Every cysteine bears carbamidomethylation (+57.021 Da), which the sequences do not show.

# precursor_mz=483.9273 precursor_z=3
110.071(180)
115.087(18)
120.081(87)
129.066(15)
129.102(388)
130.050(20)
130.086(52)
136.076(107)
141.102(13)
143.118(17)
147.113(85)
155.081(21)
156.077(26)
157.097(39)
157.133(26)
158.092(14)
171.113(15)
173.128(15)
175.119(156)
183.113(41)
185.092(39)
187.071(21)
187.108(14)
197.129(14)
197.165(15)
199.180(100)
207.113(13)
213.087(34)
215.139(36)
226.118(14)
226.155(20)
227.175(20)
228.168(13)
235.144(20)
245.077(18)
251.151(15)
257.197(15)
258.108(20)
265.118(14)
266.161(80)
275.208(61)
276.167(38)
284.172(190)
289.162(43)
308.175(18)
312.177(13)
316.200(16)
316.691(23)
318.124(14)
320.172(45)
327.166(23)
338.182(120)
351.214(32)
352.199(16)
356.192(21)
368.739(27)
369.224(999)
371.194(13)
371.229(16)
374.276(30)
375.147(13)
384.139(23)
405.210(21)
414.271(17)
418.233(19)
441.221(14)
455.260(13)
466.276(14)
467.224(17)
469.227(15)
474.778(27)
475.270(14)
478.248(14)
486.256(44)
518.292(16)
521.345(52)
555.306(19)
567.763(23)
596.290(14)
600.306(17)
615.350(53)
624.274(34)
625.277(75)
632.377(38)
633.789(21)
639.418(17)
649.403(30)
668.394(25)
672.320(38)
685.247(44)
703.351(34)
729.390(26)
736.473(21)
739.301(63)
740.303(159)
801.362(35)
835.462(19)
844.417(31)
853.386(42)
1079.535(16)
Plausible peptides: {"KLEDEGEQFVKK": "90%"}
Molecular formula: C64H104N16O22 | Calculated monoisotopic mass: 1448.7511 Da | Matched intensity: 22% | Cleavages seen: 9 of 11 | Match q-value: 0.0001 | Organism: Bos taurus
Annotated peaks:
129.102,y1-H2O
120.081,imm F
147.113,y1
275.208,y2
130.086,y1-NH3
521.345,y4
486.256,b4
632.377,y5-NH3
672.320,b6
801.362,b7
374.276,y3
649.403,y5
316.691,y5-NH3++
835.462,y7
418.233,y7++
1079.535,y9
371.229,b3
469.227,b4-NH3
257.197,y2-H2O
478.248,precursor-NH3+++

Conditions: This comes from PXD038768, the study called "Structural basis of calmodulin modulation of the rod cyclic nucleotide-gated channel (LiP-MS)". The sample analysed here came from Bos taurus. Proteins were subjected to digestion with trypsin. The instrument in this experiment was Orbitrap Exploris 480; ions were fragmented by HCD.